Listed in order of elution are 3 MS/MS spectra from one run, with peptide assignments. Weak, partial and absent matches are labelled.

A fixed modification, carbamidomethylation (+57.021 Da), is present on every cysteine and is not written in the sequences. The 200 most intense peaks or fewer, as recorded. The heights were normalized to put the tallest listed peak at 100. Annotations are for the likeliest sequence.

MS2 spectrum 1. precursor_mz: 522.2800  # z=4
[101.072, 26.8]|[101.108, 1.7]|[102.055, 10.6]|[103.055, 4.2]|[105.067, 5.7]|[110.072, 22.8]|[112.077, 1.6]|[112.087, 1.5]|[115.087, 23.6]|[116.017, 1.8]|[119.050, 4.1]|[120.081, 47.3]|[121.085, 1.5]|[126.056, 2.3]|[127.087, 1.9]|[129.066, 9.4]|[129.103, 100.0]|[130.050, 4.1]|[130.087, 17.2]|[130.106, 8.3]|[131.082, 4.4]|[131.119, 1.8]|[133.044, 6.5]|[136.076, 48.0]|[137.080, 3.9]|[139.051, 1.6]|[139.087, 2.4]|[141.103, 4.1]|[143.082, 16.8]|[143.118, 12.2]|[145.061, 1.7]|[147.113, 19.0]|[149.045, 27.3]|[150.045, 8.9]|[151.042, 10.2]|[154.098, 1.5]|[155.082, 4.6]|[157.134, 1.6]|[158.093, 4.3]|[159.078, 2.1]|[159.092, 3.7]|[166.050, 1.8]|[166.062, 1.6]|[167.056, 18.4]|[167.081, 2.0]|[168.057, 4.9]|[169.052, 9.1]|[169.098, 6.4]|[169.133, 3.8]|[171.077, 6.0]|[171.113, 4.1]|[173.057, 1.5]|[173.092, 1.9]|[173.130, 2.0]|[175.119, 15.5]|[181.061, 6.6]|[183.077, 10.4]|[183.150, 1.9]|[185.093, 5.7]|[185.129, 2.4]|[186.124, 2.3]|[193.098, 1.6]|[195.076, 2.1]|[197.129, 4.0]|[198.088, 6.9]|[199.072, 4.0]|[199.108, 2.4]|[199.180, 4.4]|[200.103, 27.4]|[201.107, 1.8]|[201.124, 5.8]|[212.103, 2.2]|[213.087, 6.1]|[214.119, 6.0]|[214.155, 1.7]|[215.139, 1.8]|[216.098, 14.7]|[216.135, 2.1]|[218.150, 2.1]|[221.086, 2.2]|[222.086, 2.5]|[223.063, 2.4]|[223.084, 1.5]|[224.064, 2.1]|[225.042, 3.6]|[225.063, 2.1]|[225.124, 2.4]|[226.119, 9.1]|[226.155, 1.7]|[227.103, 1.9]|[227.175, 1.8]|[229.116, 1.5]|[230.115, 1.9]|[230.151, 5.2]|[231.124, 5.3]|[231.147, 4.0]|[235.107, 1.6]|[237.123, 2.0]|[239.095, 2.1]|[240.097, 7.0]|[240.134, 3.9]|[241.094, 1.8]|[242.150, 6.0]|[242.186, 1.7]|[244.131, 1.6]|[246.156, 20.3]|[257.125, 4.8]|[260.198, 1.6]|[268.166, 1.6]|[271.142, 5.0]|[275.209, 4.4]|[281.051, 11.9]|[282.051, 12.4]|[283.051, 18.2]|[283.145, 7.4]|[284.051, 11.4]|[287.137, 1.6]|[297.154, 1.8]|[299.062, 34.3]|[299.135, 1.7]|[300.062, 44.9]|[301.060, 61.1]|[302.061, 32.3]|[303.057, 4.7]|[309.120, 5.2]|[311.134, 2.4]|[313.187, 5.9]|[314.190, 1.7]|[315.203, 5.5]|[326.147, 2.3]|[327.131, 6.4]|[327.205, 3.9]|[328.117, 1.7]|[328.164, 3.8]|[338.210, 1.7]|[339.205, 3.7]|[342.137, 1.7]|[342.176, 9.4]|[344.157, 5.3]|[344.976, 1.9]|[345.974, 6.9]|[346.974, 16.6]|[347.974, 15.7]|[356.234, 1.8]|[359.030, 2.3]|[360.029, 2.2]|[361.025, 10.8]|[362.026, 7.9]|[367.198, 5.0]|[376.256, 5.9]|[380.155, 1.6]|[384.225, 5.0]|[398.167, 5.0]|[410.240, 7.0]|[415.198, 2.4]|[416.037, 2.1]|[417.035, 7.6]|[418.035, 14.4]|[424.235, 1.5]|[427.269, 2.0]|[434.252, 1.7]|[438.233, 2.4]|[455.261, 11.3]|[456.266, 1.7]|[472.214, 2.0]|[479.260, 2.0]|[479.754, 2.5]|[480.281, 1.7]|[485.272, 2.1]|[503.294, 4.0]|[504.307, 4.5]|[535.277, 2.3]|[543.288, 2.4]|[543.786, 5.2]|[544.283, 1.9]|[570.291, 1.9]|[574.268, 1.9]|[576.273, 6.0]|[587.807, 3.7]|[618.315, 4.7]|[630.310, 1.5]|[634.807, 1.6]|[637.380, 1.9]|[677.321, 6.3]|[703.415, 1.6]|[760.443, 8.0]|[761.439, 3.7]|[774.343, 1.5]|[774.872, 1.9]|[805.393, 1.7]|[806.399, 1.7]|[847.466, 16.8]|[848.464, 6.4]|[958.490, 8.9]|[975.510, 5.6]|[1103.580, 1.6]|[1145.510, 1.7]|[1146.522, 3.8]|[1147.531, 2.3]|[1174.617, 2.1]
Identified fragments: 147.113: y1; 275.209: y2; 376.256: y3; 504.307: y4; 703.415: y6; 760.443: y7; 847.466: y8; 424.235: y8 2+; 975.510: y9; 1103.580: y10; 1174.617: y11; 587.807: y11 2+; 143.082: b2; 214.119: b3; 342.176: b4; 455.261: b5; 129.103: y1-H2O; 130.087: y1-NH3; 958.490: y9-NH3; 479.260: y9-H2O 2+; 479.754: y9-NH3 2+; 543.288: y10-H2O 2+; 543.786: y10-NH3 2+; 438.233: b5-NH3; 115.087: a2; 186.124: a3; 427.269: a5; 101.072: imm(Q); 101.108: imm(K); 130.106: y1-H2O 13C; 456.266: b5 13C; 544.283: y10-NH3 2+ 13C; 848.464: y8 13C
Peptide call: AAAQLLQSQAQQSGAQQTKK at M+1 (confidence 45%); AAAQLLQ[Deamidated]SQAQQSGAQQTKK (confidence 20%); AAAQLLQSQ[Deamidated]AQQSGAQQTKK (confidence 15%); AAAQLLQSQAQ[Deamidated]QSGAQQTKK (confidence 5%)
From protein: Septin-11 (SEPTIN11, Q9NVA2) | Precursor neutral mass: 2085.091 Da (M+1 peak)

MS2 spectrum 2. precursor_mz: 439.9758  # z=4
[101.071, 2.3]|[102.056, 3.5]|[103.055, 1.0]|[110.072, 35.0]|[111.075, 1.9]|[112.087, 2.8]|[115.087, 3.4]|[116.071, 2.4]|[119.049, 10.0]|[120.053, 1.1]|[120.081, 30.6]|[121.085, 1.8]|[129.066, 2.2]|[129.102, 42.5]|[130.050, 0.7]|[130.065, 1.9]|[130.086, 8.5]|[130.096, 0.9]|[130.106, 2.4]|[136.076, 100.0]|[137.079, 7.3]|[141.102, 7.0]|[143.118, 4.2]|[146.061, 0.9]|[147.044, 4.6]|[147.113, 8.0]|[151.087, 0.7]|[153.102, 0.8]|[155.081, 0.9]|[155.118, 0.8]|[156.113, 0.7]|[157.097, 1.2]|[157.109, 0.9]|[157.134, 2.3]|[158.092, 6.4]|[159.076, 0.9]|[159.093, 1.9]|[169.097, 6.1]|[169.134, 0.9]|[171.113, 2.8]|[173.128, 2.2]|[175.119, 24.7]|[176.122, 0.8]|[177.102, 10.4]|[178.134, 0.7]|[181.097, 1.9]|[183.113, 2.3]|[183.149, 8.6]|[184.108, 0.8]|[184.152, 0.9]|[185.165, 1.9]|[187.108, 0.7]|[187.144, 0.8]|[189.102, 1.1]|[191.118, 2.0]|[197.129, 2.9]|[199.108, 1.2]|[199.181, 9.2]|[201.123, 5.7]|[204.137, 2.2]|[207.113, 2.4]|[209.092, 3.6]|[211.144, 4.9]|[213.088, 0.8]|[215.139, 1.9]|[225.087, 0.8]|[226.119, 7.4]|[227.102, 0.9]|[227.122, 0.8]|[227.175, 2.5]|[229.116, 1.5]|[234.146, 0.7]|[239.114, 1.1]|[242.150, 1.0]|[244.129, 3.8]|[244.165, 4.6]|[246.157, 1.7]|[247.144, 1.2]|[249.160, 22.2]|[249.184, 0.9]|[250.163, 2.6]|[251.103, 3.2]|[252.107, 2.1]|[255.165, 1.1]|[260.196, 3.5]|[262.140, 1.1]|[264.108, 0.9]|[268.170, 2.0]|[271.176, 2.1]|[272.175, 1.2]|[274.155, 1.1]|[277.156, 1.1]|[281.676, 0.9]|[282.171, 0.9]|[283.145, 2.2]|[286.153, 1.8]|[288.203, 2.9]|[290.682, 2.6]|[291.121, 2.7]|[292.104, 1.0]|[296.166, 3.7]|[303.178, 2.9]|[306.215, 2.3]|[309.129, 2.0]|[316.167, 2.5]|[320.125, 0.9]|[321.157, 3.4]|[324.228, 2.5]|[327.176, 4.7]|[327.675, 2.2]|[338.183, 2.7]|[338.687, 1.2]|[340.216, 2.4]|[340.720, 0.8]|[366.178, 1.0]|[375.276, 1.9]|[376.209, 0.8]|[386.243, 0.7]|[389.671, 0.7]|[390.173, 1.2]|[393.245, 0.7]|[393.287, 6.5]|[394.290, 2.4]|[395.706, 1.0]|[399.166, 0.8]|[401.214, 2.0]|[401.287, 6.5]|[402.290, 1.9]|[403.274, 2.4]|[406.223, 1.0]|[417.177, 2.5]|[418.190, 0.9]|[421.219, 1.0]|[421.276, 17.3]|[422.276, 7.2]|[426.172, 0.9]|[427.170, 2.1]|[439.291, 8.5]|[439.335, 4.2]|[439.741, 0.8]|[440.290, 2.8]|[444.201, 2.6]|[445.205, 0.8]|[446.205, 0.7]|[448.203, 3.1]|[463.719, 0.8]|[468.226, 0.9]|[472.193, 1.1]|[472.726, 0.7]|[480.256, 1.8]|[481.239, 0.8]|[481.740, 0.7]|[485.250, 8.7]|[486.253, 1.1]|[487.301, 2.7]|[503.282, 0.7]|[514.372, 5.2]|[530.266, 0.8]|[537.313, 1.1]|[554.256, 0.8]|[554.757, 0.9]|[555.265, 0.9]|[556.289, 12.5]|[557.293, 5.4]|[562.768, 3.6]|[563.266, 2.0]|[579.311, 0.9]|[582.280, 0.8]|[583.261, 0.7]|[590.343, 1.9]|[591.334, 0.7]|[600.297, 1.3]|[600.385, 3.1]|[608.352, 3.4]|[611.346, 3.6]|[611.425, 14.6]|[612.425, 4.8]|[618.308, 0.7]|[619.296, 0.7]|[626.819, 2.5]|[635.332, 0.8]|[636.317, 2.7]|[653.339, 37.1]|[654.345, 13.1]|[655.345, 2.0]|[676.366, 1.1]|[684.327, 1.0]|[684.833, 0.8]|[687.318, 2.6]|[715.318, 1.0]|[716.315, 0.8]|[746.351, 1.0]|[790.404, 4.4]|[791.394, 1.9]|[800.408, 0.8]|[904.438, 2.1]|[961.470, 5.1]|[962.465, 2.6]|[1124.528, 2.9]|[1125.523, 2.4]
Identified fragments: 175.119: y1; 338.183: y2; 485.250: y3; 556.289: y4; 653.339: y5; 327.176: y5 2+; 790.404: y6; 395.706: y6 2+; 904.438: y7; 961.470: y8; 481.239: y8 2+; 321.157: y8 3+; 1124.528: y9; 562.768: y9 2+; 626.819: y10 2+; 684.327: y11 2+; 277.156: b2; 157.109: y1-H2O; 158.092: y1-NH3; 468.226: y3-NH3; 636.317: y5-NH3; 472.726: y8-NH3 2+; 554.256: y9-NH3 2+; 618.308: y10-NH3 2+; 249.160: a2; 141.102: internal-PA-CO; 169.097: internal-PA; 199.181: internal-II-CO; 201.123: internal-ID-CO; 227.175: internal-II; 229.116: internal-ID; 244.129: internal-DK; 309.129: internal-GNH; 316.167: internal-PAF; 472.193: internal-YGNH; 110.072: imm(H); 112.087: imm(R-NH3); 120.081: imm(F); 136.076: imm(Y); 111.075: imm(H) 13C; 121.085: imm(F) 13C; 137.079: imm(Y) 13C; 176.122: y1 13C; 250.163: a2 13C; 327.675: y5 2+ 13C; 481.740: y8 2+ 13C; 486.253: y3 13C; 554.757: y9-NH3 2+ 13C; 557.293: y4 13C; 563.266: y9 2+ 13C; 654.345: y5 13C; 655.345: y5 13C2; 684.833: y11 2+ 13C; 962.465: y8 13C; 1125.523: y9 13C
Peptide call: YIIDKYGNHPAFYR (confidence 99%)
Mods: none | Calculated monoisotopic mass: 1755.8733 Da | From protein: Glycoprotein endo-alpha-1,2-mannosidase (MANEA, Q5SRI9) | Precursor neutral mass: 1755.874 Da

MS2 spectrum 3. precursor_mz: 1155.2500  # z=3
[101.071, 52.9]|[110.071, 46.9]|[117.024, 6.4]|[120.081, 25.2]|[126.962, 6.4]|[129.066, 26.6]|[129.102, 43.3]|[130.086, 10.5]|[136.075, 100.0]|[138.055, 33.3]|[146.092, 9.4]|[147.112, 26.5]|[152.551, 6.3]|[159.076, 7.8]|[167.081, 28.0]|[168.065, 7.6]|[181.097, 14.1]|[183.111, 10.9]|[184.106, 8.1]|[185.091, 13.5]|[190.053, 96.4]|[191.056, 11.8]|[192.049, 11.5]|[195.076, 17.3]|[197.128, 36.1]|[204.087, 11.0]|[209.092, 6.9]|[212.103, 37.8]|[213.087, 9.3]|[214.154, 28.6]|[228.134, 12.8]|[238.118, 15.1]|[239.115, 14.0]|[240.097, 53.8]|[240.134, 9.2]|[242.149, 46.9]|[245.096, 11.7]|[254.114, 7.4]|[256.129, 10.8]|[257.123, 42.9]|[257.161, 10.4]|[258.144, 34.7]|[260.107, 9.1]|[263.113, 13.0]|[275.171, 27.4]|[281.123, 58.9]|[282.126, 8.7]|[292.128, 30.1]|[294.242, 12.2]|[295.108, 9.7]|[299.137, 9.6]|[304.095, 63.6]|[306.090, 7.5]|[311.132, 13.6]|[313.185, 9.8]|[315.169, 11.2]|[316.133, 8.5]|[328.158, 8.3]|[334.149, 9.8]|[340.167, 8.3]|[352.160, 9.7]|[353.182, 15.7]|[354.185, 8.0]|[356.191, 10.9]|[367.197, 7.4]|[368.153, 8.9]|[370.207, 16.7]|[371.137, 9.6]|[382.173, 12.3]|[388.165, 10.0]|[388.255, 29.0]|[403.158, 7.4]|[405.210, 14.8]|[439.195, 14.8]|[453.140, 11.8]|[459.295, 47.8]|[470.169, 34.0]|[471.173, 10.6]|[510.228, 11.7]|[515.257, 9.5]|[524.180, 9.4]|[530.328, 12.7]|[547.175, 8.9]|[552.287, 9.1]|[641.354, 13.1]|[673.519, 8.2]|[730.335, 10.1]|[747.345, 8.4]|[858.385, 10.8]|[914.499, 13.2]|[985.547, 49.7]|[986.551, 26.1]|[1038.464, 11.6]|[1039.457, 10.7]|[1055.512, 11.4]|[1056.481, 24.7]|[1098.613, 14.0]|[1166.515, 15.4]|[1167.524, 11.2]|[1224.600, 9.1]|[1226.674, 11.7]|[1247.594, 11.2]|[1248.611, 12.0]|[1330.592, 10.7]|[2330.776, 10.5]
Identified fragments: 147.112: y1; 275.171: y2; 388.255: y3; 459.295: y4; 530.328: y5; 914.499: y8; 985.547: y9; 1098.613: y10; 1226.674: y11; 242.149: b2; 370.207: b3; 129.102: y1-H2O; 130.086: y1-NH3; 257.161: y2-H2O; 258.144: y2-NH3; 641.354: y6-NH3; 353.182: b3-NH3; 747.345: b6-NH3; 1038.464: b8-NH3; 1166.515: b9-NH3; 730.335: b11-H2O 2+; 858.385: b13-H2O 2+; 101.071: a1; 214.154: a2; 313.185: internal-QLA; 328.158: internal-AQQ; 356.191: internal-QVQ; 388.165: internal-MQQ; 405.210: internal-QLY; 110.071: imm(H); 136.075: imm(Y); 354.185: b3-NH3 13C; 986.551: y9 13C; 1167.524: b9-NH3 13C
Peptide call: QLQEQHYQQYMQQLYQVQLAQQQAALQK at M+1 (confidence 80%)
Precursor neutral mass: 3462.728 Da (M+1 peak)

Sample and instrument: The sample was taken from Homo sapiens. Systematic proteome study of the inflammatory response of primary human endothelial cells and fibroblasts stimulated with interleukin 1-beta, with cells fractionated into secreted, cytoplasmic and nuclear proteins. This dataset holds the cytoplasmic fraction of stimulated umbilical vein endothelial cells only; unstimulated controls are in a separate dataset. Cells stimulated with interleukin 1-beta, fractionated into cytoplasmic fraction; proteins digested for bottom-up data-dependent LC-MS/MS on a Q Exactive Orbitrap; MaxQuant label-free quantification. Sample conditions: strain: HUVEC (primary human umbilical vein endothelial cells); material: endothelial cells; treatment: interleukin 1-beta; extract: cytoplasmic fraction; method: Q Exactive, data-dependent acquisition, label-free. Proteins were cut into peptides with trypsin. The technique used to fragment the peptides was HCD.